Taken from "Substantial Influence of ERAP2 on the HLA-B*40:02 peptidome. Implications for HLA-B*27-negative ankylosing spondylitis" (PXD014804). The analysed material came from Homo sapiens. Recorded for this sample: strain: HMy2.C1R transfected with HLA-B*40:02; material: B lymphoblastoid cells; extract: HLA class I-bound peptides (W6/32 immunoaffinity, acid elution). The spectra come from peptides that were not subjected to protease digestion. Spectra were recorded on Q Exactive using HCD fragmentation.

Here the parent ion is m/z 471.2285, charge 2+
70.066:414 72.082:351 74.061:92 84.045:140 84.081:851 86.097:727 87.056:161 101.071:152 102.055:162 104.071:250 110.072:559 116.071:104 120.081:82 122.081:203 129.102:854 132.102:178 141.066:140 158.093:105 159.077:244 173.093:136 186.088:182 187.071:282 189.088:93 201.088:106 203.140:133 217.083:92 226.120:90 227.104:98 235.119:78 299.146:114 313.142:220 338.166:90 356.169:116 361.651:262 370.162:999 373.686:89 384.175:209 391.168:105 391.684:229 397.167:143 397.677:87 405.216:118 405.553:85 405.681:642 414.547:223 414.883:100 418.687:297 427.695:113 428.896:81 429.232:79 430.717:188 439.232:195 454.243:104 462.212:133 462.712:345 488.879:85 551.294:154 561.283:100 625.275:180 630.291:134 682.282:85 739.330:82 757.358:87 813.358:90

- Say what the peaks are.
  132.102 y1 | 203.140 y2 | 454.243 y4 | 551.294 y5 | 813.358 y7 | 391.168 b3 | 625.275 b5 | 313.142 b5^2 | 739.330 b6 | 370.162 b6^2 | 405.681 b7^2 | 226.120 b2-H2O | 227.104 b2-NH3 | 361.651 b6-NH3^2 | 397.167 b7-NH3^2 | 439.232 p-CH4SO^2 | 462.712 p-NH3^2 | 158.093 internal-NA-CO | 186.088 internal-NA | 235.119 internal-PH | 70.066 immonium P | 84.081 immonium K-NH3 | 86.097 immonium L/I | 87.056 immonium N | 110.072 immonium H

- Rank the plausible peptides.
  KDM[Oxidation]PHNAL
Estimated probability: 0.99

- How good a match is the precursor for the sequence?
  Theory gives m/z 471.2291; the error is then -1.3 ppm.